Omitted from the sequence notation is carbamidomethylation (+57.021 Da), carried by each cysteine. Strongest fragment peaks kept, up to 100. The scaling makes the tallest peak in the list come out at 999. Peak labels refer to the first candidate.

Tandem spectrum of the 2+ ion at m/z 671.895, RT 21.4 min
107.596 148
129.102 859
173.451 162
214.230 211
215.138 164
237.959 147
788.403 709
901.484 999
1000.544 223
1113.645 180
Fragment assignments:
| m/z | ion |
|---|---|
| 788.403 | y(8) |
| 901.484 | y(9) +L |
| 1000.544 | y(10) +V |
| 1113.645 | y(11) +L |
| 215.138 | internal TL |
Likeliest peptide: KTLVLGSNGQLGR
Match probability: 90%
Next best: none
Chemical formula: C57H103N19O18 | Monoisotopic mass: 1341.7728 Da | Share of listed intensity explained: 60% | Backbone bonds with an ion: 4 of 12 | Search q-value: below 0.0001 | Order not fixed by the main ion series: K1-T2, G6-R13

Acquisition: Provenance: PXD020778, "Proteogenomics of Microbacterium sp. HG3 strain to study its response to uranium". Source organism: Microbacterium sp. Experimental condition: strain: HG3. Enzymatic digestion was performed using trypsin. Measurements were performed with Q Exactive HF as the instrument.